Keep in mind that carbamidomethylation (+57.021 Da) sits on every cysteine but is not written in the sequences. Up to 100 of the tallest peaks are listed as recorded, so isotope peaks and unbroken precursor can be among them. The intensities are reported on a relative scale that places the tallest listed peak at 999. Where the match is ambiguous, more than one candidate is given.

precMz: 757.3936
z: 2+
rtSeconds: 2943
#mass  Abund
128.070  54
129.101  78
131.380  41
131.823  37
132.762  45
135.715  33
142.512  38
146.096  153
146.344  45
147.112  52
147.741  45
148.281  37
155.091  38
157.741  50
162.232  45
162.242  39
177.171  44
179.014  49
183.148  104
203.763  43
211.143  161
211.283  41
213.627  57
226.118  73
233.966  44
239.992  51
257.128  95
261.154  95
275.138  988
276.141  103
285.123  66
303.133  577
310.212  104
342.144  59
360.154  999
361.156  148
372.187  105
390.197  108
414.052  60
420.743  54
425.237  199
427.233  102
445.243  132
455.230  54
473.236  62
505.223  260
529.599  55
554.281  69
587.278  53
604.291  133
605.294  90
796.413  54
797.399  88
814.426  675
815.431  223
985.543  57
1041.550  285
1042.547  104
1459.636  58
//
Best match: [Delta:H(2)C(2)]-EFGIGGIPIVDENK (90%)
Theoretical neutral mass: 1512.7824 Da | Precursor error: -6.4 ppm | Explained intensity: 80% | Bonds covered: 10 of 13 | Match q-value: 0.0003 | From protein: Inosine-5'-monophosphate dehydrogenase (guaB, A5FHS6) | Taxon: Flavobacterium johnsoniae
Peak labels:
  128.070 a(1)+
  129.101 y(1)-H2O+
  147.112 y(1)+
  183.148 int IP-CO
  211.143 int IP
  261.154 y(2)+
  275.138 a(2)+
  276.141 a(2)+ iso1
  285.123 b(2)-H2O+
  303.133 b(2)+
  310.212 int PIV
  342.144 b(3)-H2O+
  360.154 b(3)+
  361.156 b(3)+ iso1
  372.187 y(3)-H2O+
  390.197 y(3)+
  425.237 int PIVD
  445.243 a(4)+
  455.230 b(4)-H2O+
  473.236 b(4)+
  505.223 y(4)+
  554.281 int PIVDE
  587.278 b(6)+
  604.291 y(5)+
  605.294 y(5)+ iso1
  796.413 y(7)-H2O+
  797.399 y(7)-NH3+
  814.426 y(7)+
  815.431 y(7)+ iso1
  1041.550 y(10)+
  1042.547 y(10)+ iso1

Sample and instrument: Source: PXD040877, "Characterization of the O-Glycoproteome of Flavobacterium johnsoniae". The sample is from Flavobacterium johnsoniae UW101. The proteins were cleaved with trypsin. Spectra from Orbitrap Fusion Lumos.